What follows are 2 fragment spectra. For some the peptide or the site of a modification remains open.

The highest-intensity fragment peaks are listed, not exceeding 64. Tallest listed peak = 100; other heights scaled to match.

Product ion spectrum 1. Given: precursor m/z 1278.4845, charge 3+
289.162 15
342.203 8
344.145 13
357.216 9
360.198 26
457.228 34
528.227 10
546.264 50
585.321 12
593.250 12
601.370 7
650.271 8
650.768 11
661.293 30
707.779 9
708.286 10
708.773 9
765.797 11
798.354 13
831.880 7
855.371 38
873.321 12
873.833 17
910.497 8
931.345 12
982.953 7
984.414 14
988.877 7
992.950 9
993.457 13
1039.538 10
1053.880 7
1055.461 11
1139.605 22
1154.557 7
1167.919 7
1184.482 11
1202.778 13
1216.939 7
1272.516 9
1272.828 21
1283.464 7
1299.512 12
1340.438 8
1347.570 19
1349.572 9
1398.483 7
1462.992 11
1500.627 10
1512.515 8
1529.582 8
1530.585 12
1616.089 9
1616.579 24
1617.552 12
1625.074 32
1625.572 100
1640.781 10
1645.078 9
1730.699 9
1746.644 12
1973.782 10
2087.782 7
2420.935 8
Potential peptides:
  IDLDKPEVEDDDDN(+0.98)DEDDSEDDDEAEGHDGEAGGR - 50%
  anything else - 50%
Marked peaks:
ion	m/z
y3	289.162
y4	360.198
y6	546.264
y7	661.293
y8	798.354
y9	855.371
y10	984.414
y11	1055.461
y11 2+	528.227
y12	1184.482
y13	1299.512
y13 2+	650.271
y14 2+	707.779
y15	1529.582
y17 2+	873.321
y22 2+	1167.919
y25 2+	1340.438
y30 2+	1625.074
y32 2+	1746.644
b3	342.203
b4	457.228
b5	585.321
b8	910.497
b9	1039.538
b10	1154.557
b17	1973.782
p-NH3 3+	1272.828
int(DLD)	344.145
int(LDK)	357.216
y13 2+ isotope	650.768
y14 2+ isotope	708.286
y15 isotope	1530.585
y30 2+ isotope	1625.572

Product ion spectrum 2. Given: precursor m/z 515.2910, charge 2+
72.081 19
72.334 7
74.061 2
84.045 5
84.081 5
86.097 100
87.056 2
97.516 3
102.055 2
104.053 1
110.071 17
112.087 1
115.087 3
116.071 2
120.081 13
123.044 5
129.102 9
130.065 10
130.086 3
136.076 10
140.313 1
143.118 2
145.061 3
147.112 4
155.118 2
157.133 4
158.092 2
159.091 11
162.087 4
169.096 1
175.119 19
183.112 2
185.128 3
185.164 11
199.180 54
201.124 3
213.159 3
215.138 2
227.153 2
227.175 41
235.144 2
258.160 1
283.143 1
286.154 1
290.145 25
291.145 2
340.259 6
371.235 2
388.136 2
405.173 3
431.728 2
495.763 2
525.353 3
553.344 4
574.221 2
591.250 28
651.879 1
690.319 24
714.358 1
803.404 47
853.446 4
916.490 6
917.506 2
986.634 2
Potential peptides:
  LLLVWDDR - 80%
  ILLVWDDR - 20%
Marked peaks, assuming the first:
ion	m/z
y1	175.119
y2	290.145
y3	405.173
y4	591.250
y5	690.319
y6	803.404
y7	916.490
b2	227.175
b3	340.259
y1-NH3	158.092
y4-NH3	574.221
a2	199.180
int(LV-CO)	185.164
int(LV)	213.159
int(VW-CO)	258.160
int(VW)	286.154
immonium V	72.081
immonium L/I	86.097
immonium R-NH3	112.087
immonium W	159.091

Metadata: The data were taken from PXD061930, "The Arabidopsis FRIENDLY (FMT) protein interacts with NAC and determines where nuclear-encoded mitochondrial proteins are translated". The sample was prepared from Arabidopsis thaliana. Sample conditions: material: seedlings; time: 8 days growth, 6 h biotin labelling; medium: liquid medium; extract: streptavidin-purified biotinylated proteins, on-bead trypsin digest. The digest was prepared with trypsin. Mass spectrometer: Q Exactive Plus.